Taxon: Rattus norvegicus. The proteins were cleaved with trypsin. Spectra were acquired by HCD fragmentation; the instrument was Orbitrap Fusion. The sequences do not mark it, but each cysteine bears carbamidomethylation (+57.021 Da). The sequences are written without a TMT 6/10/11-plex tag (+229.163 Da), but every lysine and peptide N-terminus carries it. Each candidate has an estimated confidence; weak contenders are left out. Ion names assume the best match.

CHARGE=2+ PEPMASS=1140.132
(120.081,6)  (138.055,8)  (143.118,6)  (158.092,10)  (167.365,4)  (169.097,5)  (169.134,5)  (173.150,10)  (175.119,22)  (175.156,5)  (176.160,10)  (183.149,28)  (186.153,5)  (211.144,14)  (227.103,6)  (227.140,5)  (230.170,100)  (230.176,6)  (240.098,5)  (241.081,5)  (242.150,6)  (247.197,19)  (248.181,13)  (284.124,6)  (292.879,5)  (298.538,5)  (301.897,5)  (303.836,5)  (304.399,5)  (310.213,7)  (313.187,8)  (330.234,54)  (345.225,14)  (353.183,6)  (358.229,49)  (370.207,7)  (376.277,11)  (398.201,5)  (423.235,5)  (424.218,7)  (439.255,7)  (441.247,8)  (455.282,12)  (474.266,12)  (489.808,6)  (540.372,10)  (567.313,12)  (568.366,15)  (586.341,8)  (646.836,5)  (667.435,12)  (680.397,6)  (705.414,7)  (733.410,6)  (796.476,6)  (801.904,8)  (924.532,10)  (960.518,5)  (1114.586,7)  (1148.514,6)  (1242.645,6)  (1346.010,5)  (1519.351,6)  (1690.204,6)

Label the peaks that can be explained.
y1 175.119
y3 345.225
y4 474.266
y10 1114.586
y11 1242.645
b1 358.229
b2 455.282
b3 568.366
b4 667.435
b5 796.476
b6 924.532
y1-NH3 158.092
a1 330.234
a3 540.372
int(PIV) 310.213
int(IQA) 313.187
int(QIQ) 370.207
int(PIVE) 439.255
int(QIQA) 441.247
int(PIVEQ) 567.313
int(PIVEQI) 680.397
intact tag 230.170

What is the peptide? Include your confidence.
QPIVEQIQAIQQAEEGLR
ID confidence: confident